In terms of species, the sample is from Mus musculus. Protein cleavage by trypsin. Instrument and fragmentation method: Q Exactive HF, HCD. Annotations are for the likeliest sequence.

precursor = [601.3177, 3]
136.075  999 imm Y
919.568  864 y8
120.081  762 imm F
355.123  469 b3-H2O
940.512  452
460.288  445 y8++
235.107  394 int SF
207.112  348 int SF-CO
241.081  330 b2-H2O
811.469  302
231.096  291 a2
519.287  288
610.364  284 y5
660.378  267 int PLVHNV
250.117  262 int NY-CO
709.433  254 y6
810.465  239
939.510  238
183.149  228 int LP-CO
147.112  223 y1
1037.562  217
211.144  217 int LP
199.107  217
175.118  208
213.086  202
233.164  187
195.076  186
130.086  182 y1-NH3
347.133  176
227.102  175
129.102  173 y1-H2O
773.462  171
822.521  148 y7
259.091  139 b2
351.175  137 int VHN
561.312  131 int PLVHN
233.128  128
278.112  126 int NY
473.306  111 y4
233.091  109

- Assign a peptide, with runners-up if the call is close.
  EENYSFLPLVHNVIK
Confidence in the match: secure, 99%
Not ruled out: none

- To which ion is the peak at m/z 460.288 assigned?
  The identity of the m/z 460.288 peak is y8++: the last 8 residues (PLVHNVIK), charge 2+.

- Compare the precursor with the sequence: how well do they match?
  The calculated m/z equals 601.3210; accordingly, the error equals -5.4 ppm.

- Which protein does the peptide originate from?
  Mediator of RNA polymerase II transcription subunit 9 (Med9, Q8VCS6), residues 56 to 70.